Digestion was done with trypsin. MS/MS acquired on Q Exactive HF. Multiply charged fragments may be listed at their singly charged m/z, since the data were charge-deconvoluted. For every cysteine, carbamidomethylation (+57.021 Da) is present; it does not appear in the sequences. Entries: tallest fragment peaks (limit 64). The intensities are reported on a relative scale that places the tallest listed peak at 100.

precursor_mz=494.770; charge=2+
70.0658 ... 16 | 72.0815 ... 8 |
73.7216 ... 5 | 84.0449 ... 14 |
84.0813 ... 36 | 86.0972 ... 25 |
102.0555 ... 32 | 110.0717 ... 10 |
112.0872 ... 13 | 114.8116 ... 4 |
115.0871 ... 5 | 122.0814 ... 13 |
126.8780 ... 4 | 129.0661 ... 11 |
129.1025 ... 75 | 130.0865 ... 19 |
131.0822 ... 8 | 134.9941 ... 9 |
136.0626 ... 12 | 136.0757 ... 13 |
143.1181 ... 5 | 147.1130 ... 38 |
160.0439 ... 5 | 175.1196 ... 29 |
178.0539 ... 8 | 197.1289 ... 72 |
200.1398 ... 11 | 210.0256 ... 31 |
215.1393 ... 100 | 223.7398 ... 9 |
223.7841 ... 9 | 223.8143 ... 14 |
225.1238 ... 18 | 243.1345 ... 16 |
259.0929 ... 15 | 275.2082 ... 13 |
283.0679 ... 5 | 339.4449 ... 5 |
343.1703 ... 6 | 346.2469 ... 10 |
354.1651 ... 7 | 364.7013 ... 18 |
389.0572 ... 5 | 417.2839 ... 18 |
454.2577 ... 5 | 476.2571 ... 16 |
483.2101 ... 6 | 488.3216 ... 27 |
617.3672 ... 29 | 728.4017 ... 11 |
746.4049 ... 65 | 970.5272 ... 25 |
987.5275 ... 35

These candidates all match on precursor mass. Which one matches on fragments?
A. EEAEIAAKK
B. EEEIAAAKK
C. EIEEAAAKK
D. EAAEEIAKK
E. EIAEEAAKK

C, namely EIEEAAAKK. Matches (b and y ions) = 5 for A, 6 for B, 8 for C, 3 for D and 6 for E.

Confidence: secure, 99%
Peak identities:
* 147.1130 = y1
* 275.2082 = y2
* 346.2469 = y3
* 417.2839 = y4
* 488.3216 = y5
* 617.3672 = y6
* 746.4049 = y7
* 243.1345 = b2
* 129.1025 = y1-H2O
* 130.0865 = y1-NH3
* 728.4017 = y7-H2O
* 364.7013 = y7-H2O++
* 225.1238 = b2-H2O
* 354.1651 = b3-H2O
* 483.2101 = b4-H2O
* 102.0555 = a1
* 215.1393 = a2
* 200.1398 = internal-AK
* 259.0929 = internal-EE
* 84.0449 = E-H2O immonium
* 84.0813 = K-NH3 immonium
* 86.0972 = L/I immonium